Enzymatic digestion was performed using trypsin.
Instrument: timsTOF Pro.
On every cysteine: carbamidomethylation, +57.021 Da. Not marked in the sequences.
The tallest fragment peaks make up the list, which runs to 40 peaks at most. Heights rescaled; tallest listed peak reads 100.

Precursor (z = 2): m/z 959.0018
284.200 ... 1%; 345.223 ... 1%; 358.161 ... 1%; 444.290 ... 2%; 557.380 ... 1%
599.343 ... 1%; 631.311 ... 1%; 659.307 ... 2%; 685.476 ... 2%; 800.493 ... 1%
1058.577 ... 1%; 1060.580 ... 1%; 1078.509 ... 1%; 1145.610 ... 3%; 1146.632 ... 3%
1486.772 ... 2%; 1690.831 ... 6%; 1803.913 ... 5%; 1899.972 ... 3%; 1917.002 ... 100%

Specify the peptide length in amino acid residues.
Its length is 17 residues.

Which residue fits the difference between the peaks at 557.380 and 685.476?
It works out to 128.096, which fits lysine (K) (residue mass 128.095).

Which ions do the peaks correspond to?
y3 +VAR 345.22, y4 +V 444.29, y5 +L 557.38, y6 +K 685.48, y7 +D 800.49, y9 +EE 1058.58, y10 +S 1145.61, y15 1690.83, y16 +L 1803.91, b3 +ILG 284.20, b6 +MDE 659.31, a6 631.31, p 1917.00

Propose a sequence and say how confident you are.
ILGMDELSEEDKLVVAR (confidence 99%)

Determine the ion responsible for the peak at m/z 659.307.
The peak at m/z 659.307 belongs to b6, i.e. the first 6 residues (ILGMDE), charge 1+.

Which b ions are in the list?
b3 and b6.

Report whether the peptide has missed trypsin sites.
Cleavage did not occur after K12; the total is 1.